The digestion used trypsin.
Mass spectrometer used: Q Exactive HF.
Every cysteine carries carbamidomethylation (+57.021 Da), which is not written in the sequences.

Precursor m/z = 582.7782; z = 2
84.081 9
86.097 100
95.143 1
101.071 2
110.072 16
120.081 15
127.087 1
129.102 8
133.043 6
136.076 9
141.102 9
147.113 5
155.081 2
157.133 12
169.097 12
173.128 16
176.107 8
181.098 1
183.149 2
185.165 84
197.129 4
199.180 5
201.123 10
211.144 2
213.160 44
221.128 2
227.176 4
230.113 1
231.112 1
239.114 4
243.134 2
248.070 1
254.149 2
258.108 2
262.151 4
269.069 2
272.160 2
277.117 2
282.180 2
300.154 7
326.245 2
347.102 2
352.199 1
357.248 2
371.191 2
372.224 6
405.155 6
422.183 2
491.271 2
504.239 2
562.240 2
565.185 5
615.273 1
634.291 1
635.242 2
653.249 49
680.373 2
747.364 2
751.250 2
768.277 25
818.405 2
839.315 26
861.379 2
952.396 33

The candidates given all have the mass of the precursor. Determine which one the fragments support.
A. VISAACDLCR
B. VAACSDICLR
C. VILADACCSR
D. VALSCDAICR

Which one? C, VILADACCSR.

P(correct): 99%
Peak identities:
L/I immonium: 86.097
C(cam) immonium: 133.043
a2: 185.165
int. IL-CO: 199.180
b2: 213.160
int. IL: 227.176
int. CS: 248.070
int. ADA: 258.108
y2: 262.151
int. LAD: 300.154
b3: 326.245
int. DAC: 347.102
int. LADA: 371.191
y3-NH3: 405.155
y3: 422.183
y4-NH3: 565.185
y5-H2O: 635.242
y5: 653.249
y6-NH3: 751.250
y6: 768.277
y7: 839.315
y8: 952.396